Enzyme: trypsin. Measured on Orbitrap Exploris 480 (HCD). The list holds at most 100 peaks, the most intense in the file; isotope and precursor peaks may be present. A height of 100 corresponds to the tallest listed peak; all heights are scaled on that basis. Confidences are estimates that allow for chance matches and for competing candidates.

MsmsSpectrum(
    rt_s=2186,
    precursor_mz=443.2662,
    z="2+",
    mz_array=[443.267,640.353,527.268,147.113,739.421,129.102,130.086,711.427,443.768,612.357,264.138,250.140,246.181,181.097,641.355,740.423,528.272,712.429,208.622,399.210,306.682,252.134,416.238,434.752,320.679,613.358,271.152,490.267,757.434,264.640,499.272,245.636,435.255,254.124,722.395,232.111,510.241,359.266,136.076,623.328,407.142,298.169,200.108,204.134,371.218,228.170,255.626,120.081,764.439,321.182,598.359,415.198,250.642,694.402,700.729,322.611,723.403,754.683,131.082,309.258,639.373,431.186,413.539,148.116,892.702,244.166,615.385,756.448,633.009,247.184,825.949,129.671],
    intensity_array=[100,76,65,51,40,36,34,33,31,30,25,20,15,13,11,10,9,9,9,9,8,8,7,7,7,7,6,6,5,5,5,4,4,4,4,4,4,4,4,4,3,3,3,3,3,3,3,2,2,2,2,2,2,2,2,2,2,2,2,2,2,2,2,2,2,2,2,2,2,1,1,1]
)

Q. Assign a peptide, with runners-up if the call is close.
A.
1. NRQQLVK [secure]

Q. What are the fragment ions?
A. y1 147.113, y2 246.181, y3 359.266, y4^2+ 244.166, y5 615.385, b2 271.152, b3 399.210, b4 527.268, b4^2+ 264.138, b5 640.353, b5^2+ 320.679, b6 739.421, y1-H2O 129.102, y1-NH3 130.086, y2-H2O 228.170, y5-NH3 598.359, b2-NH3 254.124, b4-NH3 510.241, b4-NH3^2+ 255.626, b5-NH3 623.328, b6-NH3 722.395, a3 371.218, a4 499.272, a5 612.357, a6 711.427, p-NH3^2+ 434.752, p^2+ 443.267, y1 iso1 148.116, y2 iso1 247.184, b4^2+ iso1 264.640, b5^2+ iso1 321.182, p-NH3^2+ iso1 435.255, p^2+ iso1 443.768, b4 iso1 528.272, a5 iso1 613.358, b5 iso1 641.355, a6 iso1 712.429, b6-NH3 iso1 723.403, b6 iso1 740.423